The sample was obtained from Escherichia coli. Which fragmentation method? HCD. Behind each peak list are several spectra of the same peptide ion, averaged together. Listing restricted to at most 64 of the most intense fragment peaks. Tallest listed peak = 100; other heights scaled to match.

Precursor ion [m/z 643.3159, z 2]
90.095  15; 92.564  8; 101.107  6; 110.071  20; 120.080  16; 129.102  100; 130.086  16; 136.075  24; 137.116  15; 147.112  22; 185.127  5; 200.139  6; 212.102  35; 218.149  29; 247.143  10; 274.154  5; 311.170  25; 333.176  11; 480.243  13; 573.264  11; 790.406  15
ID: KYCTPNVFDAK
P(correct): 99%
Explained intensity: 73%
Taxon: Escherichia coli
Residues whose order the peaks leave open: K1-T4, P5-V7
Peak labels:
129.102 → y1-H2O+
218.149 → y2+
311.170 → internal-PNV
136.075 → imm(Y)
147.112 → y1+
130.086 → y1-NH3+
120.080 → imm(F)
790.406 → y7+
480.243 → y4+
573.264 → internal-PNVFD
333.176 → y3+
200.139 → y2-H2O+
101.107 → a1+
274.154 → b2-H2O+